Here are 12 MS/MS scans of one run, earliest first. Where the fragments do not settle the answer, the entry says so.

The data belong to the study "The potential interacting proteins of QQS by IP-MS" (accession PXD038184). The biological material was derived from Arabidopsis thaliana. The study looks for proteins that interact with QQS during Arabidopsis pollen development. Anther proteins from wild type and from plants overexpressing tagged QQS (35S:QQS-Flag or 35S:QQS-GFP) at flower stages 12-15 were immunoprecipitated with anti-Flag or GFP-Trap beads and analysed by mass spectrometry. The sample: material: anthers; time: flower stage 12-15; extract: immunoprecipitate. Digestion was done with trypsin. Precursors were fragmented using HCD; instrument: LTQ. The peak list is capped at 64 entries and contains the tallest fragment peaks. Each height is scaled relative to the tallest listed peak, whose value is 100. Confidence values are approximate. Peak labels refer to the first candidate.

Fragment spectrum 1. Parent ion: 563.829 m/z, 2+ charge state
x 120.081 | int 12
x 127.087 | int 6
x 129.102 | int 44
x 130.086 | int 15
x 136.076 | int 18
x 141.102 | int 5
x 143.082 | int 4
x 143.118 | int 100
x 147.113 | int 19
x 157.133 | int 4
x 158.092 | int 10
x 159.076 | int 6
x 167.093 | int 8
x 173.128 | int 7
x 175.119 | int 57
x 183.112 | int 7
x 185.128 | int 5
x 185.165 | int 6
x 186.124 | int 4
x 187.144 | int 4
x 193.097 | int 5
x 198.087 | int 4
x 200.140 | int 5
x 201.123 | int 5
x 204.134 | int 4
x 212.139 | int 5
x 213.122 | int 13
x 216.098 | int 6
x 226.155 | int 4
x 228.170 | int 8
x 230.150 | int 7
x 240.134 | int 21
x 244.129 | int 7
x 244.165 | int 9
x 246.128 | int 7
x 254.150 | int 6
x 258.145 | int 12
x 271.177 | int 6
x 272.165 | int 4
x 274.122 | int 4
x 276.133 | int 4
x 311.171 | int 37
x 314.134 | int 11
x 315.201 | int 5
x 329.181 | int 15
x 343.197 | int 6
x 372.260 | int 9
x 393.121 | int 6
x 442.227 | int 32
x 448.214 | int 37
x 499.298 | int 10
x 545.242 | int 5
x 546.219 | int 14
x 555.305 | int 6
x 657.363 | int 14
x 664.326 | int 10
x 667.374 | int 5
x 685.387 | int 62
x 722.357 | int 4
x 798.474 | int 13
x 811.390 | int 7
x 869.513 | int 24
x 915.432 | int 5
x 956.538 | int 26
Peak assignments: 147.113 is y_1 +K, 244.165 is y_2 +P, 372.260 is y_3 +K, 685.387 is y_6 +PTD, 343.197 is y_6 2+, 798.474 is y_7 +L, 869.513 is y_8 +A, 956.538 is y_9 +S, 258.145 is b_2 +(cam)-LS, 329.181 is b_3 +A, 129.102 is y_1-H2O, 130.086 is y_1-NH3, 226.155 is y_2-H2O, 667.374 is y_6-H2O, 240.134 is b_2-H2O, 311.171 is b_3-H2O, 143.118 is a_1, 230.150 is a_2, 157.133 is internal-AL-CO, 159.076 is internal-SA, 185.128 is internal-AL, 244.129 is internal-DK, 314.134 is internal-PTD, 442.227 is internal-PTDK
Possible peptides:
- (cam)-LSALPTDKPK (probable, 85%)
Measured neutral mass: 1125.643 Da

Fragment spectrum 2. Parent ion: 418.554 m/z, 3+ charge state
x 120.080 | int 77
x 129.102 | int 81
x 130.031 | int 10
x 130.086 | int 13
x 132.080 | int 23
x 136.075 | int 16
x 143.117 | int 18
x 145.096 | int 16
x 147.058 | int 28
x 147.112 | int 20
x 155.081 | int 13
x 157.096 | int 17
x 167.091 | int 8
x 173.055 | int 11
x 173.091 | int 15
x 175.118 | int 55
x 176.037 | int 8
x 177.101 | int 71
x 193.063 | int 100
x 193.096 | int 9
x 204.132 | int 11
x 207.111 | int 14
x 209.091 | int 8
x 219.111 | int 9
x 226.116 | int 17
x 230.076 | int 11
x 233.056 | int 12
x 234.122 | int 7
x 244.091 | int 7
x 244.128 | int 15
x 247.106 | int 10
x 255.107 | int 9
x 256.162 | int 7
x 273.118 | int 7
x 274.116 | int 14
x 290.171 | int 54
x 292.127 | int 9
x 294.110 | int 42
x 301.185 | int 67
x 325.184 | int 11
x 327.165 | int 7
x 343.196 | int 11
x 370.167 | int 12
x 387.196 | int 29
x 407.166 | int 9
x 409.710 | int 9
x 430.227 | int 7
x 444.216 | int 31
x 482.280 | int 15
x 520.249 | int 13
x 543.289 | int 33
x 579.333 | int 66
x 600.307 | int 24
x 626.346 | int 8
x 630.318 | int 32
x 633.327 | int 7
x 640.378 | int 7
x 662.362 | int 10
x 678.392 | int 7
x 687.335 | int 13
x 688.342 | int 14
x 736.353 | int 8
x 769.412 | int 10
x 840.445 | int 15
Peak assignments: 147.112 is y_1 +K, 640.378 is y_5, 769.412 is y_6 +E, 840.445 is y_7 +A, 129.102 is y_1-H2O, 130.086 is y_1-NH3, 143.117 is a_2
Possible peptides:
- LGDGAAESLH(cam)VK (outside chance, 35%)
Measured neutral mass: 1252.640 Da

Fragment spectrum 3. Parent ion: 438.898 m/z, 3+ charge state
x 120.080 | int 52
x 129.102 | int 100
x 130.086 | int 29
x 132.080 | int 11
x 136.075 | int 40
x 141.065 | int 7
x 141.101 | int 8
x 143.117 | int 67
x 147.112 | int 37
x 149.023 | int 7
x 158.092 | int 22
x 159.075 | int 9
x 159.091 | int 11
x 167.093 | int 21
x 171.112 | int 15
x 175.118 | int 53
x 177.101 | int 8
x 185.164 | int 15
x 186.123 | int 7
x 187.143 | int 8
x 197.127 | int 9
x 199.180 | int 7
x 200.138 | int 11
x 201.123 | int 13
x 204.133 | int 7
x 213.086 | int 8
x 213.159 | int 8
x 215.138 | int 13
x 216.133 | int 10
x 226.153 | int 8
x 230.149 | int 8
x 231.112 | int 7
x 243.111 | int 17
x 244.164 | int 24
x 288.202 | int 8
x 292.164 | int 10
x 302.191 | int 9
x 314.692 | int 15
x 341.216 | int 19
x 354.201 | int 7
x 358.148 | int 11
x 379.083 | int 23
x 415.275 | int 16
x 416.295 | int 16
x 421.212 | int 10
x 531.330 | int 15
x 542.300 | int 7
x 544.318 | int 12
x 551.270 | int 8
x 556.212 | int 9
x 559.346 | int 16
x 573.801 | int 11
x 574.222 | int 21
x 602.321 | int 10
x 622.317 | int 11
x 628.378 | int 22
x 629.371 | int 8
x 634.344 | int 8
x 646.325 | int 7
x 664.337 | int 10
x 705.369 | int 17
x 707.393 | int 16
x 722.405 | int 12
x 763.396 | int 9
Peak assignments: 175.118 is y_1 +R, 416.295 is y_3 +IK, 531.330 is y_4 +D, 628.378 is y_5 +P, 314.692 is y_5 2+, 358.148 is b_2 +H(cam)Y, 574.222 is b_4 +SE, 158.092 is y_1-NH3, 200.138 is y_3-NH3 2+, 556.212 is b_4-H2O, 167.093 is a_1, 136.075 is imm Y
Possible peptides:
- H(cam)YSELPDIKR (uncertain, 45%)
- (cam)-HYSELPDIKR (outside chance, 25%)
Measured neutral mass: 1313.672 Da

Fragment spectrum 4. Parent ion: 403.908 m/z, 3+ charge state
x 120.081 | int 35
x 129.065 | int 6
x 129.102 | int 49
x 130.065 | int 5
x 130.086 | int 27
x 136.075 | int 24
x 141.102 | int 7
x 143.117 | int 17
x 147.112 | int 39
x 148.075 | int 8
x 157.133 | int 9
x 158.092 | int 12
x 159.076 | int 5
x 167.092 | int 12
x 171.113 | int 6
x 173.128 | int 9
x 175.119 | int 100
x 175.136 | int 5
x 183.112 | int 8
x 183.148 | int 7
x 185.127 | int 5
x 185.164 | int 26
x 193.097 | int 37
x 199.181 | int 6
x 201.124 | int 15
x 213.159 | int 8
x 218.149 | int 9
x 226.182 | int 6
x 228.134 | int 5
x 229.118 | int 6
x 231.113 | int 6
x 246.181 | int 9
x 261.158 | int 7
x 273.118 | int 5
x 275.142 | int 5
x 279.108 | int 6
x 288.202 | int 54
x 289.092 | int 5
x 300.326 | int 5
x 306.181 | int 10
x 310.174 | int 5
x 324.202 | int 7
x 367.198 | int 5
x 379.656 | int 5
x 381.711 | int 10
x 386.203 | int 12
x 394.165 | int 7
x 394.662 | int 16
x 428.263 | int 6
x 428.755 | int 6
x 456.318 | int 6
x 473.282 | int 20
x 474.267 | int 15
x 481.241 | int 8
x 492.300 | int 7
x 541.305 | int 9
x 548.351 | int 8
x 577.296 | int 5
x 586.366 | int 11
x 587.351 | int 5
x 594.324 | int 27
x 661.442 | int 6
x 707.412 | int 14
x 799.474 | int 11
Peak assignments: 175.119 is y_1 +R, 548.351 is y_4 +IIF, 661.442 is y_5 +I, 428.263 is y_6 2+ +H(cam), 541.305 is y_8 2+ +PE, 275.142 is b_4 2+, 158.092 is y_1-NH3, 120.081 is imm F
Possible peptides:
- KPEH(cam)IIIFR (probable, 85%)
Measured neutral mass: 1208.702 Da

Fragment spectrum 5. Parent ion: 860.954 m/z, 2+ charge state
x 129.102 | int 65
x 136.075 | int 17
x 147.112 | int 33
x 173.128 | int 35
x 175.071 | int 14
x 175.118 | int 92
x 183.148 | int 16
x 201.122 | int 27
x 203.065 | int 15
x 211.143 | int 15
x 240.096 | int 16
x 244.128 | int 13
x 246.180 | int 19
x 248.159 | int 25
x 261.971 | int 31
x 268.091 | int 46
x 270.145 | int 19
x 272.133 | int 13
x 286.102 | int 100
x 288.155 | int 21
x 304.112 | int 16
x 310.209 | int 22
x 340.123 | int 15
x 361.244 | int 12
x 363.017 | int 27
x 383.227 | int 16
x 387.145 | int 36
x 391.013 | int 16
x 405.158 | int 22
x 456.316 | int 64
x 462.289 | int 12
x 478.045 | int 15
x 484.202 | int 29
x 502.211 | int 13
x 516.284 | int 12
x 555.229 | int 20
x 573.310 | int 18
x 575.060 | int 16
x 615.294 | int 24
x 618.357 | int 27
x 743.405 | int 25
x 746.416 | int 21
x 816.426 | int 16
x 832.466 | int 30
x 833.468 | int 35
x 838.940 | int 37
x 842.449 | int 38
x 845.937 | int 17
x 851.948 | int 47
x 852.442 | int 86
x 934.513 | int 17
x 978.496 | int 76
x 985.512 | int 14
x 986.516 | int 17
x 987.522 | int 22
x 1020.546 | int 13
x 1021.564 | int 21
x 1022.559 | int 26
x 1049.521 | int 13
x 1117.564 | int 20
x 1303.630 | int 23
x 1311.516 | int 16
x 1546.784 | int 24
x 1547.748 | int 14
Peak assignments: 175.118 is y_1 +R, 516.284 is y_4 +NLN, 978.496 is y_8, 201.122 is b_2 +SL, 288.155 is b_3 +S, 743.405 is b_6 +IE(cam)R, 1546.784 is b_13, 272.133 is y_2-NH3, 1117.564 is y_9-NH3, 1303.630 is y_10-NH3, 270.145 is b_3-H2O, 383.227 is b_4-H2O, 173.128 is a_2, 851.948 is precursor-H2O 2+, 852.442 is precursor-NH3 2+, 136.075 is imm Y
Possible peptides:
- SLSIE(cam)RPTYTNLNR (uncertain, 40%)
Measured neutral mass: 1719.893 Da

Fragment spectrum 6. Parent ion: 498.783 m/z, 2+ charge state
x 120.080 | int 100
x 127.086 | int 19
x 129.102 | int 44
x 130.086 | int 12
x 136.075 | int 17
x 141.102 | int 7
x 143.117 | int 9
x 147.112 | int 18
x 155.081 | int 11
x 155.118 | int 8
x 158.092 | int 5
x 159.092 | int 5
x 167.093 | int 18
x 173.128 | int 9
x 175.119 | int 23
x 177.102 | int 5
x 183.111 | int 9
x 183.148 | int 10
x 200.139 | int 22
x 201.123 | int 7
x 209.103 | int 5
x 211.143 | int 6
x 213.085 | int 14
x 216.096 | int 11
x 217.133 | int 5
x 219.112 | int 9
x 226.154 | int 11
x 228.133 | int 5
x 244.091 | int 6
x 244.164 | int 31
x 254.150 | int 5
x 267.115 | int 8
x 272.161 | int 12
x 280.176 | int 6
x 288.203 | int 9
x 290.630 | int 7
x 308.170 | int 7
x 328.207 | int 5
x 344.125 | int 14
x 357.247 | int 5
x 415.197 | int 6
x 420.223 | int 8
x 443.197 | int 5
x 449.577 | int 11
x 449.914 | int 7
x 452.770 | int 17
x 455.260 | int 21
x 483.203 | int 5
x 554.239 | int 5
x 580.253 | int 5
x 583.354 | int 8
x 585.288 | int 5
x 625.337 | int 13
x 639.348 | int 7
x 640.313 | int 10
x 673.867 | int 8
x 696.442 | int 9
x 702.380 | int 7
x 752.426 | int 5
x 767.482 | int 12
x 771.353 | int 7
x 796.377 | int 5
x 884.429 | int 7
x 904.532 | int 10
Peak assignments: none
Possible peptides: no reliable match
Measured neutral mass: 995.551 Da

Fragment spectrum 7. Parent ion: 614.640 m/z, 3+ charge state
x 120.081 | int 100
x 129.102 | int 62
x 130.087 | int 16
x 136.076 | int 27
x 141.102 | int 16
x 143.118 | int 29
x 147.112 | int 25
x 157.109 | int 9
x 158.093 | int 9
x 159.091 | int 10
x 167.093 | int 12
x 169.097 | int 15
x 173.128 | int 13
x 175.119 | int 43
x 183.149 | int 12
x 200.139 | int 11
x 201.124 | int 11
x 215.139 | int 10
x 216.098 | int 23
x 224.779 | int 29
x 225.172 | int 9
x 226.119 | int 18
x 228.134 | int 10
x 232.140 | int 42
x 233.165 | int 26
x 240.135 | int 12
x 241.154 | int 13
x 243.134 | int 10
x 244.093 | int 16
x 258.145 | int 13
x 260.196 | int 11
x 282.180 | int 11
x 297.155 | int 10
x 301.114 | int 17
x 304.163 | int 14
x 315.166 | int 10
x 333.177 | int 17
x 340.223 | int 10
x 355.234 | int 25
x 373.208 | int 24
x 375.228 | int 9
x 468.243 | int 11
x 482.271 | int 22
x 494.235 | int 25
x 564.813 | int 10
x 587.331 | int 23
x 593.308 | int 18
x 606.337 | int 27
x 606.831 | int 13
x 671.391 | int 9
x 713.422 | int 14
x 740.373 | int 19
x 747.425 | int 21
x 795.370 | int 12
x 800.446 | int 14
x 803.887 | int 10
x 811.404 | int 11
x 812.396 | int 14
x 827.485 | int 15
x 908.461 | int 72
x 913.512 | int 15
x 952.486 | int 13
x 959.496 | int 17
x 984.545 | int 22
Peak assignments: 175.119 is y_1 +R, 232.140 is y_2 +G, 494.235 is y_4 +FD, 593.308 is y_5 +V, 297.155 is y_5 2+, 740.373 is y_6 +F, 811.404 is y_7 +A, 908.461 is y_8 +P, 157.109 is y_1-H2O, 158.093 is y_1-NH3, 143.118 is a_1, 120.081 is imm F
Possible peptides:
- (cam)-IFDNMQKPAFVFDGR (favoured, 70%)
Measured neutral mass: 1840.898 Da

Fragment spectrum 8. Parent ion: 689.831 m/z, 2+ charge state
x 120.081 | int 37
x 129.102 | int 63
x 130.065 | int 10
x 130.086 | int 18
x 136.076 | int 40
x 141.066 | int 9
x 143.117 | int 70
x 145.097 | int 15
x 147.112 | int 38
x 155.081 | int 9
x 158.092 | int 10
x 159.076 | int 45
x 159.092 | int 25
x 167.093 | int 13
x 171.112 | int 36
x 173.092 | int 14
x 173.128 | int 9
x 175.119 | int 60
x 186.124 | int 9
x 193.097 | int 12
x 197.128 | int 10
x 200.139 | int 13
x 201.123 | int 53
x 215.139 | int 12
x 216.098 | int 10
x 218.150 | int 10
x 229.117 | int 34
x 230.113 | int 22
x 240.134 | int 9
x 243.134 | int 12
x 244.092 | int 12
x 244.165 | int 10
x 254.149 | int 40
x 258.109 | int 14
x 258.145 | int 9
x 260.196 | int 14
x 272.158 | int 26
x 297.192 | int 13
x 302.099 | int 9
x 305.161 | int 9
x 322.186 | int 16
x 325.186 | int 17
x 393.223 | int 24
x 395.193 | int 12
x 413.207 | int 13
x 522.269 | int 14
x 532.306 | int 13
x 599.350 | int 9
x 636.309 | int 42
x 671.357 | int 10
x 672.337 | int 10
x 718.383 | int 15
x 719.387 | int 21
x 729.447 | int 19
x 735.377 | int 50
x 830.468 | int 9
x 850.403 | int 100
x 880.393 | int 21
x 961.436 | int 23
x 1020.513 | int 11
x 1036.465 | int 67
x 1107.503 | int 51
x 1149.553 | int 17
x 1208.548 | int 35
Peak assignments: 175.119 is y_1 +R, 322.186 is y_2 +F, 393.223 is y_3 +A, 522.269 is y_4 +E, 636.309 is y_5 +N, 735.377 is y_6 +V, 850.403 is y_7 +D, 1036.465 is y_8 +E(cam), 1107.503 is y_9 +A, 1208.548 is y_10 +T, 171.112 is b_2 +GL, 272.158 is b_3 +T, 158.092 is y_1-NH3, 305.161 is y_2-NH3, 254.149 is b_3-H2O, 325.186 is b_4-H2O, 143.117 is a_2, 244.165 is a_3, 145.097 is internal-TA-CO, 155.081 is internal-TA-H2O, 173.092 is internal-TA, 197.128 is internal-LT-H2O, 215.139 is internal-LT, 216.098 is internal-NE-CO, 230.113 is internal-AE(cam)-CO, 244.092 is internal-NE, 258.109 is internal-AE(cam), 302.099 is internal-E(cam)D, 120.081 is imm F
Possible peptides:
- GLTAE(cam)DVNEAFR (probable, 90%)
Measured neutral mass: 1377.647 Da

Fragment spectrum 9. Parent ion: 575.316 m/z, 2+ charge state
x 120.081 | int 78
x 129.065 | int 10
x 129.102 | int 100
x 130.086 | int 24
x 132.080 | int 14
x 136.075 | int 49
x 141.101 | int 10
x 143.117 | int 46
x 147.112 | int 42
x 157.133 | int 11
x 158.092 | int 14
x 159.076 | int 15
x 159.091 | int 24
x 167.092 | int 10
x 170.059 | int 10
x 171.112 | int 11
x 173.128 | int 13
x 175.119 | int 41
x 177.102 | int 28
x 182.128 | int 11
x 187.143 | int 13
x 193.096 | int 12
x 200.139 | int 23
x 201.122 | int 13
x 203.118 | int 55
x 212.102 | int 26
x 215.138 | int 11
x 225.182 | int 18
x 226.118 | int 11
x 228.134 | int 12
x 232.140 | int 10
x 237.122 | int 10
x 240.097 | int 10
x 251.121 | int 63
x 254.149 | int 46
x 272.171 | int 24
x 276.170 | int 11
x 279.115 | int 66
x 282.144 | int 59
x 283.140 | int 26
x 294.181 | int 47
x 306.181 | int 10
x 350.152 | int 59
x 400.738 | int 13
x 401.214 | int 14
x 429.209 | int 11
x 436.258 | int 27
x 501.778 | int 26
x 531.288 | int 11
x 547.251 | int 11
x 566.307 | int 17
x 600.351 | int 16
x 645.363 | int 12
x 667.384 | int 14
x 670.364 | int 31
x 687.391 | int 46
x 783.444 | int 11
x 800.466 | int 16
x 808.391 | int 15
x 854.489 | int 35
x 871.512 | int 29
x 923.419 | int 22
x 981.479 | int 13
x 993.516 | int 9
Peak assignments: 175.119 is y_1 +R, 272.171 is y_2 +P, 600.351 is y_5 +ATR, 687.391 is y_6 +S, 800.466 is y_7 +I, 400.738 is y_7 2+, 871.512 is y_8 +A, 436.258 is y_8 2+, 501.778 is y_9 2+ +M, 279.115 is b_2 +FM, 350.152 is b_3 +A, 158.092 is y_1-NH3, 670.364 is y_6-NH3, 783.444 is y_7-NH3, 854.489 is y_8-NH3, 251.121 is a_2, 566.307 is precursor-H2O 2+, 120.081 is imm F
Possible peptides:
- FMAISATRPR (secure, 99%)
Measured neutral mass: 1148.617 Da

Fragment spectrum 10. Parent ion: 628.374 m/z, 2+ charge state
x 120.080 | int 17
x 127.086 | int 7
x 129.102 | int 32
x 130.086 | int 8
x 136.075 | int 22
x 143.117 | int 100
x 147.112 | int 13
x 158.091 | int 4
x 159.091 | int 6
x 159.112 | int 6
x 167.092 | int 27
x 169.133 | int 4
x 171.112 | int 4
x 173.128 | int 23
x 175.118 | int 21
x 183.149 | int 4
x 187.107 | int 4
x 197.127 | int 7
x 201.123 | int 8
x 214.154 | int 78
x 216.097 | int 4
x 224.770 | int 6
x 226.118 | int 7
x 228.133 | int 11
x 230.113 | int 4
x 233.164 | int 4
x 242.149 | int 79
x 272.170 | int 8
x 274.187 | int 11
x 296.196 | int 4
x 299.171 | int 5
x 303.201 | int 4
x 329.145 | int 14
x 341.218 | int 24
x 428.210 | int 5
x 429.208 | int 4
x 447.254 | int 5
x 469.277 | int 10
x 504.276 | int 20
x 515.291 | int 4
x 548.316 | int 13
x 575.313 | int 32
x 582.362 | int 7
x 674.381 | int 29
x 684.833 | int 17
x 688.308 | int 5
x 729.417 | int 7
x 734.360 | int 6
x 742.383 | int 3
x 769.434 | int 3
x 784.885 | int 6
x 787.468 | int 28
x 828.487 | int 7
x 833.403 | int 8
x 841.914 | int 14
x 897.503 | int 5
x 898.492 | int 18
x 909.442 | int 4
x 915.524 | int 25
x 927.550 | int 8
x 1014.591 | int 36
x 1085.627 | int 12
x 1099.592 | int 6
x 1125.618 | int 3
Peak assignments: 147.112 is y_1 +K, 303.201 is y_3 +GV, 447.254 is y_5 +GS, 504.276 is y_6 +G, 575.313 is y_7 +A, 674.381 is y_8 +V, 787.468 is y_9 +L, 915.524 is y_10 +Q, 1014.591 is y_11 +V, 1085.627 is y_12 +A, 171.112 is b_1 +(cam)-L, 242.149 is b_2 +A, 341.218 is b_3 +V, 469.277 is b_4 +Q, 582.362 is b_5 +L, 129.102 is y_1-H2O, 130.086 is y_1-NH3, 898.492 is y_10-NH3, 143.117 is a_1, 214.154 is a_2, 228.133 is internal-VQ, 299.171 is internal-AVQ
Possible peptides:
- (cam)-LAVQLVAGGSGVK (probable, 85%)
Measured neutral mass: 1254.733 Da

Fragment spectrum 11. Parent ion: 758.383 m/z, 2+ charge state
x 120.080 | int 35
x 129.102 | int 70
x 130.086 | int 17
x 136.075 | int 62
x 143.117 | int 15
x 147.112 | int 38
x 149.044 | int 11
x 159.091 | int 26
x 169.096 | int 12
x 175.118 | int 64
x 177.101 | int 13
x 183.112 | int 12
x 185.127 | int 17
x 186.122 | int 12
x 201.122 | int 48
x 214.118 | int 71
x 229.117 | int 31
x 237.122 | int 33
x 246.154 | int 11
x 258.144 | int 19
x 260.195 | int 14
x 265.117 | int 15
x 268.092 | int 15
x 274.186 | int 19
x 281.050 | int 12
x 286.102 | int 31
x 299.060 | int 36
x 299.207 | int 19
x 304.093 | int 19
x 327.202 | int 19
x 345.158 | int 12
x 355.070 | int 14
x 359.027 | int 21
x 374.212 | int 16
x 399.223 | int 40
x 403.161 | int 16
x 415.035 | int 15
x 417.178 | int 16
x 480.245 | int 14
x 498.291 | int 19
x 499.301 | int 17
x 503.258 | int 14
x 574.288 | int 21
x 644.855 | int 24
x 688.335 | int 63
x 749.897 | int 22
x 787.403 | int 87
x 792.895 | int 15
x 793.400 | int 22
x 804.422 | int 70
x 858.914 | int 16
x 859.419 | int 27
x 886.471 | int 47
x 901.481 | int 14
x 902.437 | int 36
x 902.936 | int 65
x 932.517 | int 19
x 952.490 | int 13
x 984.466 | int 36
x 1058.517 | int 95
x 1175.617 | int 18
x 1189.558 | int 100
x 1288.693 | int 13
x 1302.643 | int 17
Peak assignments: 175.118 is y_1 +R, 246.154 is y_2 +A, 374.212 is y_3 +Q, 503.258 is y_4 +E, 574.288 is y_5 +A, 688.335 is y_6 +N, 787.403 is y_7 +V, 886.471 is y_8 +V, 1058.517 is y_9 +D(cam), 1189.558 is y_10 +M, 1302.643 is y_11 +I, 214.118 is b_3 +GGV, 327.202 is b_4 +I, 186.122 is a_3, 299.207 is a_4, 403.161 is internal-MD(cam)V, 417.178 is internal-IMD(cam)
Possible peptides:
- GGVIMD(cam)VVNAEQAR (favoured, 75%)
Measured neutral mass: 1514.751 Da

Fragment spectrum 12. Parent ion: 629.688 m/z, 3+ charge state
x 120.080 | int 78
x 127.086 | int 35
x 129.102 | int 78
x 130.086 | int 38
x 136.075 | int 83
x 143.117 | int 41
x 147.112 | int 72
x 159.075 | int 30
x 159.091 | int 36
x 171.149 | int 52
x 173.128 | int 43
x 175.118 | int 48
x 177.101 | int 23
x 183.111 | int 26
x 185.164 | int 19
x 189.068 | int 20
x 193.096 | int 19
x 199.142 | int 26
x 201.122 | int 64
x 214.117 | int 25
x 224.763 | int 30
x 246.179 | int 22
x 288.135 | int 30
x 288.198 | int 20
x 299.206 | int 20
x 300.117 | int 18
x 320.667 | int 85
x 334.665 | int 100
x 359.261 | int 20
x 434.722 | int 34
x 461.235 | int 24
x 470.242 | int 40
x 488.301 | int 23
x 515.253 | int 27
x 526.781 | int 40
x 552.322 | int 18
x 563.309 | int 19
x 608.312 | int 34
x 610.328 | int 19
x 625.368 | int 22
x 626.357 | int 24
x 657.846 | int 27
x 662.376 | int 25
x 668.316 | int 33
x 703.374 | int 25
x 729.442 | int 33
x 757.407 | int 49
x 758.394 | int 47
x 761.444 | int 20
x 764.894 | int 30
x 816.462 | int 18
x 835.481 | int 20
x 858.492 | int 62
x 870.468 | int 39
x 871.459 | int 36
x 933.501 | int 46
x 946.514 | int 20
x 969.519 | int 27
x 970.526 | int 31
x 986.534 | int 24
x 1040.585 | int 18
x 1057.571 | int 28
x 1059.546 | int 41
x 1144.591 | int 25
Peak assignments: 147.112 is y_1 +K, 246.179 is y_2 +V, 359.261 is y_3 +L, 835.481 is y_7, 668.316 is b_5, 334.665 is b_5 2+, 434.722 is b_7 2+ +IS, 470.242 is b_8 2+ +A, 526.781 is b_9 2+ +L, 608.312 is b_10 2+ +Y, 657.846 is b_11 2+ +V, 764.894 is b_13 2+ +VD, 129.102 is y_1-H2O, 130.086 is y_1-NH3, 461.235 is b_8-H2O 2+, 136.075 is imm Y
Possible peptides:
- GRPYH(cam)ISALYVVDLVK (uncertain, 50%)
- (cam)-GRPYHISALYVVDLVK (outside chance, 20%)
Measured neutral mass: 1886.042 Da